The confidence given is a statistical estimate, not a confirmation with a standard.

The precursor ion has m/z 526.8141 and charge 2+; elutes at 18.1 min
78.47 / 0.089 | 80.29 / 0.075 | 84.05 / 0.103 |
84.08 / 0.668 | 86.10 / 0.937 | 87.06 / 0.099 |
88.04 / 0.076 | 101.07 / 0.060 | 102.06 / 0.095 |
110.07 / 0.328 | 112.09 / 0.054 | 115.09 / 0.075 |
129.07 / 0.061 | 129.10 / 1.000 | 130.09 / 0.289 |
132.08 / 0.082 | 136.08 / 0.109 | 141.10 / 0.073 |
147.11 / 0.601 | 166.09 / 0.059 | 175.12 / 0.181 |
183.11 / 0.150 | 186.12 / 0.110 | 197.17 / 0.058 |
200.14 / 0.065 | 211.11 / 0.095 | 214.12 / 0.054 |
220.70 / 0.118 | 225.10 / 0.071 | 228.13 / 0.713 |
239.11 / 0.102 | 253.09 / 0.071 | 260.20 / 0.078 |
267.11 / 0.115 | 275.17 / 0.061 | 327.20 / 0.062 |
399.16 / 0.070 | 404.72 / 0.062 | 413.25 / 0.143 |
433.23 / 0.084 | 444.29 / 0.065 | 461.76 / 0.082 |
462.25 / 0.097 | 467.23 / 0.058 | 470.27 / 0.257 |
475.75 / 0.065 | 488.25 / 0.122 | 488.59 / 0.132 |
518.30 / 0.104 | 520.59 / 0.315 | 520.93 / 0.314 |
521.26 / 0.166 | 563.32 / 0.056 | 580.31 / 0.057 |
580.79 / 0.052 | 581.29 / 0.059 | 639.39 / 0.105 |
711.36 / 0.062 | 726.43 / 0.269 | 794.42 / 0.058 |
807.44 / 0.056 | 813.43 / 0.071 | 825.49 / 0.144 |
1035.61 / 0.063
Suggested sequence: LNVSHNKLK [0.99]
Molecular formula: C46H81N15O13
Theoretical neutral mass: 1051.6138 Da
Mass error: -0.2 ppm
Backbone bonds with an ion: 6 of 8
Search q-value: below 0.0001
Protein's organism: Homo sapiens
Neutral mass: 1051.614 Da
Order not fixed by the main ion series: H5-K7
Fragment annotation: [(147.11, "y1"), (260.20, "y2"), (639.39, "y5"), (726.43, "y6"), (825.49, "y7"), (413.25, "y7²⁺"), (470.27, "y8²⁺"), (228.13, "b2"), (327.20, "b3"), (129.10, "y1-H2O"), (130.09, "y1-NH3"), (461.76, "y8-NH3²⁺"), (211.11, "b2-NH3"), (200.14, "a2"), (518.30, "parent-NH3²⁺"), (186.12, "internal NV-CO"), (214.12, "internal NV"), (225.10, "internal SH"), (84.08, "imm K-NH3"), (86.10, "imm L/I"), (87.06, "imm N"), (110.07, "imm H")]

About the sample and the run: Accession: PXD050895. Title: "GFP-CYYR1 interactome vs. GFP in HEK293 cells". The biological source of the sample is Homo sapiens. Conditions of this sample: strain: HEK293; material: cell lysate; extract: GFP-Trap affinity pull-down. Digest: trypsin. Peptides were fragmented with HCD and the spectra were recorded on Q Exactive HF-X.